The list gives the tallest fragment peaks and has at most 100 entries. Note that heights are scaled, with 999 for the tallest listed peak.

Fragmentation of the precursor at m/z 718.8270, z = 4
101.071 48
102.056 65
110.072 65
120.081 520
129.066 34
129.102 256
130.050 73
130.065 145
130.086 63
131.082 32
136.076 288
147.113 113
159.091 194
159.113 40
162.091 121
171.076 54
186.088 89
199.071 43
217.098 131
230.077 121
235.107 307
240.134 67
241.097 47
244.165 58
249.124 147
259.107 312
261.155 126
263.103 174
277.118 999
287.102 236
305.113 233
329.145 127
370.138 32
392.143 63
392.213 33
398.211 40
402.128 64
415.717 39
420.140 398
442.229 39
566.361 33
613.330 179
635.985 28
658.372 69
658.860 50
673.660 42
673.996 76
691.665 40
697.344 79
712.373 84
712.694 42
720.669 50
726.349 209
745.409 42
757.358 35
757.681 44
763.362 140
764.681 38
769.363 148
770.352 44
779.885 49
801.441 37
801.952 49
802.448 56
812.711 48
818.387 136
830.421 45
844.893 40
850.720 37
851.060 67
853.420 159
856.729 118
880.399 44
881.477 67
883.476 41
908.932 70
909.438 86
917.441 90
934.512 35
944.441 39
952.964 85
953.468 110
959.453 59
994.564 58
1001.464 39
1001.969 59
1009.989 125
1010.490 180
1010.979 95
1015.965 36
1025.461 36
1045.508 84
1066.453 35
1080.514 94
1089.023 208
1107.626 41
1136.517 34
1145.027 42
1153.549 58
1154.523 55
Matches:
1. [Acetyl]-DFDFESANAQFNKEEIDREFHNK | almost certain
PTMs: acetylation on the N-terminus | Calculated monoisotopic mass: 2871.2736 Da | Mass error: +1.8 ppm | Explained intensity: 62% | Bond coverage: 14 of 22 | Species: Homo sapiens | Stretches of unproven order: D1-F2, N12-D17, R18-F20
Assignments:
147.113 y1
261.155 y2
131.082 y2^2
398.211 y3
830.421 y6
415.717 y6^2
779.885 y12^2
853.420 y13^2
917.441 y14^2
952.964 y15^2
1009.989 y16^2
673.660 y16^3
1045.508 y17^2
697.344 y17^3
1089.023 y18^2
726.349 y18^3
1153.549 y19^2
769.363 y19^3
818.387 y20^3
856.729 y21^3
305.113 b2
420.140 b3
129.102 y1-18
130.086 y1-17
908.932 y14-17^2
944.441 y15-17^2
1001.464 y16-17^2
1080.514 y18-17^2
1145.027 y19-17^2
287.102 b2-18
402.128 b3-18
130.050 a1
277.118 a2
392.143 a3
186.088 int(AN)
235.107 int(FD-28)
263.103 int(FD)
101.071 imm(Q)
102.056 imm(E)
110.072 imm(H)
120.081 imm(F)
673.996 y16^3 iso1
909.438 y14-17^2 iso1
953.468 y15^2 iso1
1001.969 y16-17^2 iso1
1010.490 y16^2 iso1

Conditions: The sample was taken from Homo sapiens. The sample: tag: FLAG. The proteins had been digested by trypsin. Fragmentation method: HCD.